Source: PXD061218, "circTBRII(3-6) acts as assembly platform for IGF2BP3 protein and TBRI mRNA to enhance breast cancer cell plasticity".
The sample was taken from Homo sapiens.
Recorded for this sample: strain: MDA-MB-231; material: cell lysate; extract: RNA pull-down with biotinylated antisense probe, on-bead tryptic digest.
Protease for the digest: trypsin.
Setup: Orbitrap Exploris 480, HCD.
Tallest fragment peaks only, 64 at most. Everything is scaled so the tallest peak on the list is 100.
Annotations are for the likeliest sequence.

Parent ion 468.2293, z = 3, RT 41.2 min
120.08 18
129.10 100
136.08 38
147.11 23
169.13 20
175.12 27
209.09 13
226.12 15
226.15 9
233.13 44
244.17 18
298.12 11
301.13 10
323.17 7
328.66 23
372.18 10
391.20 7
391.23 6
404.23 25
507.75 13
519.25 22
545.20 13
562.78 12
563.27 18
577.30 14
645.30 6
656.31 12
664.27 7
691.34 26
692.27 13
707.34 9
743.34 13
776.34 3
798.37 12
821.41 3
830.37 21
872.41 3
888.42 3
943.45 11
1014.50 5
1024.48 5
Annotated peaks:
175.12	y1
404.23	y4
519.25	y5
656.31	y6
328.66	y6²⁺
743.34	y7
372.18	y7²⁺
830.37	y8
943.45	y9
1014.50	y10
507.75	y10²⁺
562.78	y11-H2O²⁺
563.27	y11-NH3²⁺
233.13	a2
Call: M(ox)IQALSSHDAGTR
Probability correct: 99%
Mods: oxidation on M1 | Molecular formula: C56H95N19O21S | Theoretical neutral mass: 1401.6671 Da | Precursor error: -0.7 ppm | Matched intensity: 38% | Bonds covered: 8 of 12 | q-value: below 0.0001 | Source protein: Cullin-7 (CUL7, Q14999) | Protein's organism: Homo sapiens | Observed mass: 1401.666 Da | Order not shown by the fragments: M1-Q3, A10-T12